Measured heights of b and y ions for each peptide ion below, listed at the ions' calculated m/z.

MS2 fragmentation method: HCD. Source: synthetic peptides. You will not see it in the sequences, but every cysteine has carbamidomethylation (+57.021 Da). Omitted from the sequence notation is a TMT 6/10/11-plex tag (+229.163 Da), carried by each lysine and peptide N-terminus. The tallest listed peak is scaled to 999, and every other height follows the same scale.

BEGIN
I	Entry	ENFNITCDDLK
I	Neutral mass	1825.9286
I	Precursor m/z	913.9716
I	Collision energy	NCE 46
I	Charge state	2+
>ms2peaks
[359.21, 999] (b1)
[376.28, 480] (y1)
[473.26, 949] (b2)
[489.36, 490] (y2)
[604.39, 150] (y3)
[620.32, 420] (b3)
[719.41, 40] (y4)
[734.37, 699] (b4)
[847.45, 80] (b5)
[879.44, 40] (y5)
[948.50, 20] (b6)
[980.49, 40] (y6)
[1338.58, 10] (b9)
END

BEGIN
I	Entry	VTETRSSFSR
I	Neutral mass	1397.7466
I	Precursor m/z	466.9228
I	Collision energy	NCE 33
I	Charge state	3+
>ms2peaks
[175.12, 70] (y1)
[262.15, 20] (y2)
[329.24, 40] (b1)
[408.74, 60] (b5 2+)
[409.22, 30] (y3)
[420.72, 999] (y7 2+)
[430.29, 60] (b2)
[495.77, 30] (b7 2+)
[496.25, 50] (y4)
[535.76, 40] (y9 2+)
[559.33, 350] (b3)
[569.31, 60] (b8 2+)
[583.28, 130] (y5)
[612.82, 100] (b9 2+)
[660.38, 20] (b4)
END

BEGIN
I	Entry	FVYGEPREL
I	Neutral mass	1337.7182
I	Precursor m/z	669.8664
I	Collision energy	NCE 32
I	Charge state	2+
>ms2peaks
[377.24, 190] (b1)
[476.31, 140] (b2)
[514.30, 999] (y4)
[539.80, 130] (b7 2+)
[604.32, 80] (b8 2+)
[639.37, 80] (b3)
[696.39, 80] (b4)
[700.36, 50] (y6)
[825.43, 729] (b5)
[863.43, 90] (y7)
[962.49, 100] (y8)
END

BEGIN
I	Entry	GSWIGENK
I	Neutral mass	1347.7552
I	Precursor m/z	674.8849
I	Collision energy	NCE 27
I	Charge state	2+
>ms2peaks
[287.19, 220] (b1)
[374.22, 260] (b2)
[376.28, 240] (y1)
[490.32, 470] (y2)
[560.30, 440] (b3)
[619.36, 90] (y3)
[673.39, 619] (b4)
[676.38, 999] (y4)
[730.41, 140] (b5)
[789.47, 290] (y5)
[859.45, 260] (b6)
[973.49, 90] (b7)
[975.55, 130] (y6)
[1062.58, 110] (y7)
END

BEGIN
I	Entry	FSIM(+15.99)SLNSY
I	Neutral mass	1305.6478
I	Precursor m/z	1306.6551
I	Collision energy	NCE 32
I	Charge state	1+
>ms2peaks
[377.24, 535] (b1)
[464.27, 969] (b2)
[577.35, 999] (b3)
[724.39, 343] (b4)
[811.42, 383] (b5)
[924.51, 212] (b6)
[1038.55, 272] (b7)
[1125.58, 121] (b8)
END

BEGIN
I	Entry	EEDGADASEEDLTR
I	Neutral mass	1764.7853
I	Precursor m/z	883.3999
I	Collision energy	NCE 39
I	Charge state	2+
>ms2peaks
[175.12, 519] (y1)
[276.17, 110] (y2)
[359.21, 370] (b1)
[389.25, 999] (y3)
[488.26, 230] (b2)
[504.28, 240] (y4)
[603.28, 709] (b3)
[633.32, 180] (y5)
[660.30, 140] (b4)
[731.34, 150] (b5)
[762.36, 40] (y6)
[846.37, 629] (b6)
[849.39, 70] (y7)
[917.40, 170] (b7)
[920.43, 599] (y8)
[1004.44, 90] (b8)
[1035.46, 60] (y9)
[1106.50, 30] (y10)
[1133.48, 90] (b9)
[1163.52, 400] (y11)
[1262.52, 60] (b10)
[1278.54, 80] (y12)
[1377.55, 200] (b11)
[1407.59, 70] (y13)
[1490.63, 20] (b12)
END